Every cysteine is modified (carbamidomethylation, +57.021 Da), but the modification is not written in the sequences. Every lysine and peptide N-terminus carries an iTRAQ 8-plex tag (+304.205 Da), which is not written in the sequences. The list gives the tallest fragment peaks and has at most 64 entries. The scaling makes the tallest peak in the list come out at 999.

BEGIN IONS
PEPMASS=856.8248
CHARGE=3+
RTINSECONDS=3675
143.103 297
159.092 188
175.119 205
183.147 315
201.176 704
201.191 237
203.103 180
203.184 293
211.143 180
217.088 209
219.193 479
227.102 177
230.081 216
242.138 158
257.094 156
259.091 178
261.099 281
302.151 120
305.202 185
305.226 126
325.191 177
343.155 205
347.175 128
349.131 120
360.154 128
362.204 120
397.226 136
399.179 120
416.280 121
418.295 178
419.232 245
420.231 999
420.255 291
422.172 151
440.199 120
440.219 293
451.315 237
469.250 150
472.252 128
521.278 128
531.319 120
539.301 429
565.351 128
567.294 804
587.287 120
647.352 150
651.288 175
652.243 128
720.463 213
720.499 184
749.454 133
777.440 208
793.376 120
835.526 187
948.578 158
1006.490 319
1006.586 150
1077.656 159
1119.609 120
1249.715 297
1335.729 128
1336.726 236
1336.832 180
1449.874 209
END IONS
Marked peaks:
- y1 +R, 175.119
- y3 +KI, 720.499
- y4 +D, 835.526
- y6 +EL, 1077.656
- y10, 1449.874
- b4, 777.440
- b7 +NDL, 1119.609
- a4, 749.454
Putative peptide: DFPLNDLLSATELDKIR
Confidence in the match: probable, 90%
Competing matches: none found
PTMs: only the fixed ones
Formula: C101[13C]14H190N28[15N]2O35
Mass error: +4.1 ppm
Explained intensity: 10%
Bonds covered: 6 of 16
Neutral mass: 2567.453 Da
Order not shown by the fragments: D1-L4, N5-L7, L8-T11, E12-L13, K15-I16

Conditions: Organism of origin: Rattus norvegicus. Whole brains (3 pooled per tube) lysed in SDS buffer, reduced, alkylated, trypsin digested, iTRAQ 8-plex labelled, high-pH reversed-phase fractionated into 12 fractions, nano-LC C18 with data-dependent acquisition on a TripleTOF 5600. Recorded for this sample: strain: Sprague-Dawley; material: whole brain tissue; time: 24 h after surgery; mixed groups: cecal ligation and puncture sepsis and sham surgery. The protease here was trypsin. These spectra were measured on TripleTOF 5600.